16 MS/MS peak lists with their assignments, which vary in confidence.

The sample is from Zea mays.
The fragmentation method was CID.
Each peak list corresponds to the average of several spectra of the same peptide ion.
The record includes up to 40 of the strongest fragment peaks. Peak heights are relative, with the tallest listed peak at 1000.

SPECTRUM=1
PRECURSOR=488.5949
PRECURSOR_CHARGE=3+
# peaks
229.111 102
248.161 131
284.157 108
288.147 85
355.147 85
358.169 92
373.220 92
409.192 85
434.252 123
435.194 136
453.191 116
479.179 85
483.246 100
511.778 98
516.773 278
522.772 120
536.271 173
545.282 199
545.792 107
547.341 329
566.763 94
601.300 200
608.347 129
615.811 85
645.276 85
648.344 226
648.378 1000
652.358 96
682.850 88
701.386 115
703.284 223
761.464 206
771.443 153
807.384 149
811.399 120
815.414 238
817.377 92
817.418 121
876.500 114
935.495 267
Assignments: y2 (248.161); int(SVT) (288.147); y4 (434.252); y5 (547.341); y6 (648.378); b8 (703.284); y7 (761.464)
Interpretation: NAASSTGNITLSVTK - 90%
PTMs: none | Intensity explained: 33%

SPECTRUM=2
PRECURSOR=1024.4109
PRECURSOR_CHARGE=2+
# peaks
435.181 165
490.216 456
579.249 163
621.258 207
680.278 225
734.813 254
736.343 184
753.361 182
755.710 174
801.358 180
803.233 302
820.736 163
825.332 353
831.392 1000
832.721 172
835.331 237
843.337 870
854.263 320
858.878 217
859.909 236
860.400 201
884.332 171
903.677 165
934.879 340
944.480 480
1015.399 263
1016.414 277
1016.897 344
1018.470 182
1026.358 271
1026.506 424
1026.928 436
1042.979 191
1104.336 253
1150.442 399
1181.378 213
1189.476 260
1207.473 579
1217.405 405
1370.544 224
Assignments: y4 (490.216); y5 (621.258); b9 (803.233); y7 (831.392); y8 (944.480); prec-H2O++ (1015.399); b13 (1217.405)
Interpretation: NDGGGDDGDDADLPLMDEAR - 90%
PTMs: none | Intensity explained: 26%

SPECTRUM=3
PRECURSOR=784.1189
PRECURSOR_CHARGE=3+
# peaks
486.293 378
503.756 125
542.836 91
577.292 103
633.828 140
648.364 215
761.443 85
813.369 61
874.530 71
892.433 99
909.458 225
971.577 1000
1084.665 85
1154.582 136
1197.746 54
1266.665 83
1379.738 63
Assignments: y8++ (486.293); y9++ (542.836); y5 (648.364); y6 (761.443); y7 (874.530); b8-NH3 (892.433); b8 (909.458); y8 (971.577); y9 (1084.665); y10 (1197.746); b11 (1266.665); b12 (1379.738)
Interpretation: LIINPDNEPFLLPIIPQIYK - 90%
PTMs: none | Intensity explained: 81%

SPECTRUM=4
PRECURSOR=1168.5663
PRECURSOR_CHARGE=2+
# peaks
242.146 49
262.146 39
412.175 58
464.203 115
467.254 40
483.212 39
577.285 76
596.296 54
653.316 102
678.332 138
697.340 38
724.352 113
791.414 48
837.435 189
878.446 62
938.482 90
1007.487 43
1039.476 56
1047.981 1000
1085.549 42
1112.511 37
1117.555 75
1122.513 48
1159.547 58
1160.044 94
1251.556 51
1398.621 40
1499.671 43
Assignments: b2 (242.146); y2 (262.146); int(PQGE) (412.175); y4 (464.203); b4 (467.254); int(PQGEA) (483.212); y5 (577.285); int(PQGEAL) (596.296); b6 (653.316); y6 (678.332); b7 (724.352); y7 (791.414); b8 (837.435); y8 (878.446); b9 (938.482); y9 (1007.487); y19-NH3++ (1039.476); y19++ (1047.981); b10 (1085.549); y10 (1122.513); prec-H2O++ (1159.547); prec-NH3++ (1160.044); y11 (1251.556); y12 (1398.621); y13 (1499.671)
Interpretation: LQPQGEALTFEDESLTLSDSR - 99%
PTMs: none | Intensity explained: 95%

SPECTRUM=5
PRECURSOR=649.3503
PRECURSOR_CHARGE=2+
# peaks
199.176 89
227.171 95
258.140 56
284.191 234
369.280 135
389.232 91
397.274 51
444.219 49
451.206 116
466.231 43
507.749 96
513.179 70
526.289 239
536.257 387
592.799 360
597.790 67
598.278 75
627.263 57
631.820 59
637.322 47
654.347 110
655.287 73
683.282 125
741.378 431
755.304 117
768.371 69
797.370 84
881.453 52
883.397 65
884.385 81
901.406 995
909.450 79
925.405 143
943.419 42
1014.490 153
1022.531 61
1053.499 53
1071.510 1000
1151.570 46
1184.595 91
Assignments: a2 (199.176); b2 (227.171); y2-H2O (258.140); b3 (284.191); a4 (369.280); y3 (389.232); b4 (397.274); int(LGIC(+57.02)) (444.219); y7++ (451.206); int(SQHL) (466.231); y8++ (507.749); int(C(+57.02)SQH) (513.179); y4 (526.289); y9++ (536.257); y10++ (592.799); y5-NH3 (637.322); y5 (654.347); y6 (741.378); a8 (881.453); y7-H2O (883.397); y7-NH3 (884.385); y7 (901.406); b8 (909.450); y8 (1014.490); b9 (1022.531); y9-H2O (1053.499); y9 (1071.510); b10 (1151.570); y10 (1184.595)
Interpretation: LLGIC(+57.02)SQHLEK - 99%
PTMs: carbamidomethylation on C5 | Intensity explained: 86%

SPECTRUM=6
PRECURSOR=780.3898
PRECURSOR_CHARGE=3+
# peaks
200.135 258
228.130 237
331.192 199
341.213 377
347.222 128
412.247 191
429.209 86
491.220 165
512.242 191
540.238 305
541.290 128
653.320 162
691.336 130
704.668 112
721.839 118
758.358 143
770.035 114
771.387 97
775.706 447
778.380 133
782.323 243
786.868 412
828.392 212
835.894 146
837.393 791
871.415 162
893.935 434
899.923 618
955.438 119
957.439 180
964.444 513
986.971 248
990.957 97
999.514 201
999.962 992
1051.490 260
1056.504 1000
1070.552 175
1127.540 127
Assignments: a2 (200.135); b2 (228.130); y3 (331.192); b3 (341.213); b4 (412.247); y4 (491.220); b5 (541.290); y6 (691.336); y20+++ (704.668); y13++ (721.839); y14++ (778.380); y7 (828.392); y15++ (835.894); y16++ (871.415); y17++ (899.923); y18-H2O++ (955.438); y8 (957.439); y18++ (964.444); y19-H2O++ (990.957); y19++ (999.962); y9 (1056.504); y10 (1127.540)
Interpretation: NIIAEGADLSDLAVEHSLC(+57.02)PSK - 99%
PTMs: carbamidomethylation on C19 | Intensity explained: 58%

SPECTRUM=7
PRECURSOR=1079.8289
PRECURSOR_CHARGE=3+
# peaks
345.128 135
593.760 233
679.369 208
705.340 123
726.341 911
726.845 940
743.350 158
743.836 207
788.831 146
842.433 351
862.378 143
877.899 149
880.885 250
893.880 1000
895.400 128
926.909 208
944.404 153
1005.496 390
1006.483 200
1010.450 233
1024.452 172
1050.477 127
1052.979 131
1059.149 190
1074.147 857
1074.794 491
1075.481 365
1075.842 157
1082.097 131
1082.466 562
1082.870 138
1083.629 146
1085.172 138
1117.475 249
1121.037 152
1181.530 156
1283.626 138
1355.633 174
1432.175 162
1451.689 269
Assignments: b11++ (593.760); y5 (679.369); y10++ (726.341); y10++ isotope (726.845); b14++ (743.350); y6 (842.433); b17++ (893.880); y7 (1005.496); y7 isotope (1006.483); prec-NH3+++ (1074.147); y10 (1451.689)
Interpretation: M(+15.99)TESSVLDAHVAEVDGEPYWYYEYLVR - 60%

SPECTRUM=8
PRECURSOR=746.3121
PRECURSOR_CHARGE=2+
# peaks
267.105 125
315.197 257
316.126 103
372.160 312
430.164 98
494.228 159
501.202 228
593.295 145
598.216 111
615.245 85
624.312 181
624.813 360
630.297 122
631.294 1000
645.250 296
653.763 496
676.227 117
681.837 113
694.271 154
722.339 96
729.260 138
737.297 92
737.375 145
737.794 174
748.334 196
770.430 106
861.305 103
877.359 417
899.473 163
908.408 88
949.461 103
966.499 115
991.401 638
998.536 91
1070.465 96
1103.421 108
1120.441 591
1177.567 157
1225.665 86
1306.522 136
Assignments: int(WE) (316.126); b3 (372.160); int(WEN) (430.164); b4 (501.202); b5-NH3 (598.216); b5 (615.245); y5 (631.294); y10-NH3++ (645.250); y10++ (653.763); b6-NH3 (729.260); prec-H2O++ (737.297); prec-NH3++ (737.794); b7 (861.305); y7 (877.359); y8 (991.401); y9-NH3 (1103.421); y9 (1120.441); y10 (1306.522)
Interpretation: NAWENMDPETER - 90%
PTMs: none | Intensity explained: 62%

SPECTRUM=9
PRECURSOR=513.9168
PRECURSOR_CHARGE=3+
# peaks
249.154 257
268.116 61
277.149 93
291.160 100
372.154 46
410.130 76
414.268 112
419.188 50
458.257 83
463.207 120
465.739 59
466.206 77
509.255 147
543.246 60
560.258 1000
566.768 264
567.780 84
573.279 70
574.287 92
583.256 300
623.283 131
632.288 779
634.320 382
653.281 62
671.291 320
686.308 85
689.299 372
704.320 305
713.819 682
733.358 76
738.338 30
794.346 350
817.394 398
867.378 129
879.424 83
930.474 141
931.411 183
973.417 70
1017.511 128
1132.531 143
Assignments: a2 (249.154); b2 (277.149); y3 (291.160); int(YMD) (410.130); int(SLKE) (458.257); y5 (463.207); y9++ (465.739); y10++ (509.255); y6 (560.258); y11++ (566.768); y12-H2O++ (623.283); y12++ (632.288); y7-H2O (671.291); y7 (689.299); y13++ (713.819); y8 (817.394); y9 (930.474); y10 (1017.511); y11 (1132.531)
Interpretation: LYMDSLKEPGDSGK - 99%
PTMs: none | Intensity explained: 66%

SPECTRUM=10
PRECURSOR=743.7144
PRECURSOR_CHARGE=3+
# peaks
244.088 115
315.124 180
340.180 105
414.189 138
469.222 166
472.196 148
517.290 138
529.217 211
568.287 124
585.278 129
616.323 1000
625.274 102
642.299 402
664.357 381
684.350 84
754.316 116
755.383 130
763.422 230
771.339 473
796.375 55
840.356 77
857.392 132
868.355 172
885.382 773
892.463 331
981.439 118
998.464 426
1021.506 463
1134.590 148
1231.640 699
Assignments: b2 (244.088); b3 (315.124); int(PIE) (340.180); b4 (414.189); int(PIEE) (469.222); int(DLEN) (472.196); y4 (517.290); b5 (529.217); int(PIEEV) (568.287); y10++ (616.323); b6-NH3 (625.274); b6 (642.299); y5 (664.357); b7-NH3 (754.316); y6 (763.422); b7 (771.339); a8 (857.392); b8-NH3 (868.355); b8 (885.382); y7 (892.463); b9-NH3 (981.439); b9 (998.464); y8 (1021.506); y9 (1134.590); y10 (1231.640)
Interpretation: NEAVDLENIPIEEVFEQLK - 99%
PTMs: none | Intensity explained: 94%

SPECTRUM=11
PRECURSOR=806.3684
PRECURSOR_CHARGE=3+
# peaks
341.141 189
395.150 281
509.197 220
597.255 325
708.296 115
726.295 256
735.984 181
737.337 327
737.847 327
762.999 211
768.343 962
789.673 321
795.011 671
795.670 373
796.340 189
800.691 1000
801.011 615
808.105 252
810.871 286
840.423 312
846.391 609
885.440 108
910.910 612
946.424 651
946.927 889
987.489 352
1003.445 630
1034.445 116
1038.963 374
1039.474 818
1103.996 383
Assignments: b3 (341.141); b4-NH3 (395.150); b5-NH3 (509.197); b6 (597.255); b7 (726.295); y20+++ (735.984); y13++ (737.337); y13++ isotope (737.847); y21+++ (768.343); prec-NH3+++ (800.691); y14++ (810.871); y8 (840.423); y15++ (846.391); y16++ (910.910); y17++ (946.424); y17++ isotope (946.927); y9 (987.489); y18++ (1003.445); y19++ (1038.963); y19++ isotope (1039.474)
Interpretation: NPEANAEAFENGWFHSGDLGVR - 90%
PTMs: none | Intensity explained: 74%

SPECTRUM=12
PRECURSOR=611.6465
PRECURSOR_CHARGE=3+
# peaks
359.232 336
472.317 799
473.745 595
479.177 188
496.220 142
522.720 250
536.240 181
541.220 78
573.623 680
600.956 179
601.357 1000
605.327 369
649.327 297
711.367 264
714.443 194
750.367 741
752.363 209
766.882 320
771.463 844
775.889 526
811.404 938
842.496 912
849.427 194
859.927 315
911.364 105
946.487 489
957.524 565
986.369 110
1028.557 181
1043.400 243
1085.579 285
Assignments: y3 (359.232); y4 (472.317); b11-H2O++ (522.720); y17+++ (573.623); y5 (601.357); y14++ (711.367); y6 (714.443); y15-H2O++ (766.882); y7 (771.463); y15++ (775.889); y16++ (811.404); y8 (842.496); y17++ (859.927); y9 (957.524); y10 (1028.557); y11 (1085.579)
Interpretation: NPAEQAHGAN(+0.98)AGLEIAIR - 99%
PTMs: deamidation on N10 | Intensity explained: 67%

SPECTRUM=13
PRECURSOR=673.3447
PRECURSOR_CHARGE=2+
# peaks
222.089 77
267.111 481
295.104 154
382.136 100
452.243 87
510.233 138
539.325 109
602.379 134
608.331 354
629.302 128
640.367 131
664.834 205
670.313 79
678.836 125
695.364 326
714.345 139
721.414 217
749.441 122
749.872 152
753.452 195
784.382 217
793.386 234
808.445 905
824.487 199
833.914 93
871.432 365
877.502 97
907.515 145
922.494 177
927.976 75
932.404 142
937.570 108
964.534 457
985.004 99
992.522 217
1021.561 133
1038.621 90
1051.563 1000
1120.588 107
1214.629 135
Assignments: a2 (267.111); b2 (295.104); b3 (382.136); y5 (608.331); y6 (721.414); y7 (808.445); y8 (907.515); y9 (964.534); y10 (1051.563); y11 (1214.629)
Interpretation: MYSGVSLNSFLK - 99%
PTMs: none | Intensity explained: 47%

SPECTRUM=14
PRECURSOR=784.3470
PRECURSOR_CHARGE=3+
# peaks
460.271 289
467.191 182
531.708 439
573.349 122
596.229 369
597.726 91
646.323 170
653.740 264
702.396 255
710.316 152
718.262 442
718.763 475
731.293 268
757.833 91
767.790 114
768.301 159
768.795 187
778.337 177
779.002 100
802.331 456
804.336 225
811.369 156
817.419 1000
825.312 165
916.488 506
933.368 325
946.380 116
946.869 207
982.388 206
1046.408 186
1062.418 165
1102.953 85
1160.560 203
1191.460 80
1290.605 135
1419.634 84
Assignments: y4 (460.271); b8++ (467.191); b9++ (531.708); y5 (573.349); b10++ (596.229); b11++ (653.740); y6 (702.396); b12++ (718.262); b12++ isotope (718.763); b6 (731.293); b13++ (767.790); b13++ isotope (768.301); b13++ 2nd isotope (768.795); prec-H2O+++ (778.337); b7 (802.331); y7 (817.419); b14++ (825.312); y8 (916.488); b8 (933.368); b16++ (946.380); b16++ isotope (946.869); b18++ (1046.408); b9 (1062.418); b19++ (1102.953); y10 (1160.560); b10 (1191.460)
Interpretation: M(+15.99)KDNPEAMEEDEVDEIAEIK - 99%
PTMs: oxidation on M1 | Intensity explained: 84%

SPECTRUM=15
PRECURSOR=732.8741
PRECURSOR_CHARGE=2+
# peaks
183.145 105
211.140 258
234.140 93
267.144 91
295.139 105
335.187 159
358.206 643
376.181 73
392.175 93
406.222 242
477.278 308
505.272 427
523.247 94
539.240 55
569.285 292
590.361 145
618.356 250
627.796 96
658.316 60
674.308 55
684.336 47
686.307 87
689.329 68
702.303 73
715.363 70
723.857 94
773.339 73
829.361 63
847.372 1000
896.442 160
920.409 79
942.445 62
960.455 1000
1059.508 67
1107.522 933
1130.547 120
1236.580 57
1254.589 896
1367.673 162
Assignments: a2 (183.145); b2 (211.140); y2 (234.140); int(FF-CO) (267.144); int(FF) (295.139); y3 (335.187); b3 (358.206); int(FLD) (376.181); int(LDY) (392.175); y4 (406.222); a4 (477.278); b4 (505.272); int(FFLD) (523.247); int(FLDY) (539.240); y5 (569.285); a5 (590.361); b5 (618.356); y10++ (627.796); y11++ (684.336); b6-H2O (715.363); prec-H2O++ (723.857); y7-H2O (829.361); y7 (847.372); b7 (896.442); y8-H2O (942.445); y8 (960.455); b8 (1059.508); y9 (1107.522); b9 (1130.547); y10-H2O (1236.580); y10 (1254.589); y11 (1367.673)
Interpretation: PLFFLDYYATSK - 99%
PTMs: none | Intensity explained: 94%

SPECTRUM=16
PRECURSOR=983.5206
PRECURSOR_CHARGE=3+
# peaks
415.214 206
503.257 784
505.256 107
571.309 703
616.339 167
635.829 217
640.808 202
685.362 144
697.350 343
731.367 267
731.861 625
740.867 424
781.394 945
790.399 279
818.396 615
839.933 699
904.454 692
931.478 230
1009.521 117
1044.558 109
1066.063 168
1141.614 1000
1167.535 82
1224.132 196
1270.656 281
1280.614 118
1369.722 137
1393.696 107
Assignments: int(SVVE) (415.214); y4 (503.257); y10++ (571.309); y5 (616.339); y11++ (635.829); b13++ (640.808); y12++ (685.362); b14++ (697.350); y6 (731.367); b15-H2O++ (731.861); b15++ (740.867); b16-H2O++ (781.394); b16++ (790.399); y7 (818.396); b17++ (839.933); b18++ (904.454); y8 (931.478); b20++ (1009.521); y9 (1044.558); b21++ (1066.063); y10 (1141.614); b12 (1167.535); y11 (1270.656); b13 (1280.614); y12 (1369.722); b14 (1393.696)
Interpretation: MVLAASGVDHDALISVVEPLLSDLPC(+57.02)VK - 90%
PTMs: carbamidomethylation on C26 | Intensity explained: 97%